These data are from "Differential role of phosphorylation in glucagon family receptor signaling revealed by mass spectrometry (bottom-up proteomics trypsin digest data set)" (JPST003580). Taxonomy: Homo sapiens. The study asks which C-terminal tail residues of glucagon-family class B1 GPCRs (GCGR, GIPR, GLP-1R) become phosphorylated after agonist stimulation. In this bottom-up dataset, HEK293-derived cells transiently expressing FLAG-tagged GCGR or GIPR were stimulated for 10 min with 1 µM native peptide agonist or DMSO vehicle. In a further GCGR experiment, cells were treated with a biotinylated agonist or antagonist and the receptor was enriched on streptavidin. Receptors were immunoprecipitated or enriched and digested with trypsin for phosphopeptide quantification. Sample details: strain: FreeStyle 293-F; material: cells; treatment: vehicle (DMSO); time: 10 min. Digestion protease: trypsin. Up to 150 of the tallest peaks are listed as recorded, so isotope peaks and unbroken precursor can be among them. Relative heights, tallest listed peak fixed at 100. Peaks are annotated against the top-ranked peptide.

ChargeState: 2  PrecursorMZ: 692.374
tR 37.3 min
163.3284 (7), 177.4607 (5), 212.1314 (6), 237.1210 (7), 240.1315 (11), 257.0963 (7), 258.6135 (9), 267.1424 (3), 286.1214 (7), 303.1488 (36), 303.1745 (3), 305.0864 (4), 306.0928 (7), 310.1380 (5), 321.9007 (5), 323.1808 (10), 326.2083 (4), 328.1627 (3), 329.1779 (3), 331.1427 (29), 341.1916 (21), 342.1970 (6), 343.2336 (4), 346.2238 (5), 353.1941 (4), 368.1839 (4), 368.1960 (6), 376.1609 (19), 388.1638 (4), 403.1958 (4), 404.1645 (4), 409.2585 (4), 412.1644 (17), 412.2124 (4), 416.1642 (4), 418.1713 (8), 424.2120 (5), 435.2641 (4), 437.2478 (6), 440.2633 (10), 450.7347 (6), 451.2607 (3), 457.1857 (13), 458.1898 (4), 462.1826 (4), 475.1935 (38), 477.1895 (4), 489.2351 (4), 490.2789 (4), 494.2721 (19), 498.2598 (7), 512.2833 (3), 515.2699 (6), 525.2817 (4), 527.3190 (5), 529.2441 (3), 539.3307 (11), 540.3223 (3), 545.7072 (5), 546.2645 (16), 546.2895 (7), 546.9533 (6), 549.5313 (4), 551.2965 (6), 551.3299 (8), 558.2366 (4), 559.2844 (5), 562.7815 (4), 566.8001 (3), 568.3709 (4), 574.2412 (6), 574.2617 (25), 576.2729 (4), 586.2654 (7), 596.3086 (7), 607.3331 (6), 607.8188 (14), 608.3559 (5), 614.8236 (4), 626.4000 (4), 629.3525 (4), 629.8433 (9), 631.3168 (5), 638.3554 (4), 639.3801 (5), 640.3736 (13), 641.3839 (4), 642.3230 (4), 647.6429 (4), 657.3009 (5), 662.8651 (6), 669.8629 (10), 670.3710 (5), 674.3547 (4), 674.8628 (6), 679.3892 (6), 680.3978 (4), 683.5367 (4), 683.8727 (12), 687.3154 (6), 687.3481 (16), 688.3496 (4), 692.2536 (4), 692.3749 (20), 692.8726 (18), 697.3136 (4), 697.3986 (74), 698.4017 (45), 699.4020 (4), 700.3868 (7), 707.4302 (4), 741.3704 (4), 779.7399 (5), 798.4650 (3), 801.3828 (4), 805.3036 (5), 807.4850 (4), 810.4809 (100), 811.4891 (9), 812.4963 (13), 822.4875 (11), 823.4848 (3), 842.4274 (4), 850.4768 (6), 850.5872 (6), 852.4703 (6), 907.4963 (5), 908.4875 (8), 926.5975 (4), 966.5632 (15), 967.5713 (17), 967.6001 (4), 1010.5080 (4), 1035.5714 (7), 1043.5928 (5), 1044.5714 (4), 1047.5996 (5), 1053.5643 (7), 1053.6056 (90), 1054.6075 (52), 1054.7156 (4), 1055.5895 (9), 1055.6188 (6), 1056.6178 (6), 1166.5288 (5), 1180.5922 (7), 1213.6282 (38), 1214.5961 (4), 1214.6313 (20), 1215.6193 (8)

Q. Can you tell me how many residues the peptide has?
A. The peptide is 13 residues long.

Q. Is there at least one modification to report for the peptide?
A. Yes, report carbamidomethylation on the N-terminus and carbamidomethylation on C2.

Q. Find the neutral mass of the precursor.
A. Computed: 1382.733 Da. Method: (m/z − 1.00728) × 2.

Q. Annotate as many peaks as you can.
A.
341.1916  y3
440.2633  y4
539.3307  y5
640.3736  y6
697.3986  y7
810.4809  y8
966.5632  y10
1053.6056  y11
1213.6282  y12
331.1427  b2
418.1713  b3
475.1935  b4
574.2617  b5
687.3481  b6
1180.5922  b11
323.1808  y3-H2O
679.3892  y7-H2O
1035.5714  y11-H2O
457.1857  b4-H2O
303.1488  a2
546.2645  a5
683.8727  prec-NH3++
692.3749  prec++
437.2478  TVVH internal
342.1970  y3 13C
458.1898  b4-H2O 13C
680.3978  y7-H2O 13C
688.3496  b6 13C
692.8726  prec++ 13C
698.4017  y7 13C
699.4020  y7 13C2
811.4891  y8 13C
967.5713  y10 13C
1054.6075  y11 13C
1055.6188  y11 13C2
1056.6178  y11 13C3
1214.6313  y12 13C

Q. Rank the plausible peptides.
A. [+57.0215]-LC[+57.0215]SGVLGTVVHGK - fairly high, 90%

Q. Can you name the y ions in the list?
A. y3, y4, y5, y6, y7, y8, y10, y11 and y12.